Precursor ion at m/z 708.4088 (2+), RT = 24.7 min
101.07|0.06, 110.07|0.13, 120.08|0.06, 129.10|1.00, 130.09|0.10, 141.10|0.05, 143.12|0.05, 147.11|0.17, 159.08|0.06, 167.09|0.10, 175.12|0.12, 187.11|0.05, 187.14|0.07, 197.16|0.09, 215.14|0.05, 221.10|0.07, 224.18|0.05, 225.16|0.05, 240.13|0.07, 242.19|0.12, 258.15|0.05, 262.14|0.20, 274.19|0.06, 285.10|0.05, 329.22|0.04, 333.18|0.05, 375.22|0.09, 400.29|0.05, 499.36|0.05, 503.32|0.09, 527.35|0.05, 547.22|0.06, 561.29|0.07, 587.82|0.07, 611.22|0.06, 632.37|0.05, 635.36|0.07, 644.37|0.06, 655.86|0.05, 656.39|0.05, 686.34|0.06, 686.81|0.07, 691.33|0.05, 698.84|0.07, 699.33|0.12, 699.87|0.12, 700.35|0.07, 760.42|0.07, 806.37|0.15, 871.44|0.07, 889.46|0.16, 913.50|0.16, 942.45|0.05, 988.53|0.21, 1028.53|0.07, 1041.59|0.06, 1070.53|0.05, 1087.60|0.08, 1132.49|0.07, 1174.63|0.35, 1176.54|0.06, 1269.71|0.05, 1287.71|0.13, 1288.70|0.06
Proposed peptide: KLSVVEQEKIDK [0.99]
PTMs: none
Molecular formula: C62H110N16O21
Mass error: -0.1 ppm
Matched intensity: 61%
Backbone bonds with an ion: 11 of 11
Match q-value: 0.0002
Protein's organism: Equus caballus
Order taken from the database: none
Peaks accounted for: 147.11 -> y1; 262.14 -> y2; 375.22 -> y3; 503.32 -> y4; 632.37 -> y5; 760.42 -> y6; 889.46 -> y7; 988.53 -> y8; 1087.60 -> y9; 1174.63 -> y10; 587.82 -> y10²⁺; 1287.71 -> y11; 644.37 -> y11²⁺; 242.19 -> b2; 329.22 -> b3; 527.35 -> b5; 913.50 -> b8; 1041.59 -> b9; 1269.71 -> b11; 635.36 -> b11²⁺; 129.10 -> y1-H2O; 130.09 -> y1-NH3; 871.44 -> y7-H2O; 224.18 -> b2-H2O; 225.16 -> b2-NH3; 499.36 -> a5; 187.11 -> int. SV; 240.13 -> int. EK-H2O; 258.15 -> int. EK; 101.07 -> immonium Q

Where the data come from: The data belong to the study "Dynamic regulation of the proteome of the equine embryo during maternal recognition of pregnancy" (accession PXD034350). The specimen is from Equus caballus. Recorded for this sample: material: embryo (conceptus). Proteins were proteolysed with trypsin. The mass spectrometer used was Q Exactive HF, with HCD as the fragmentation method.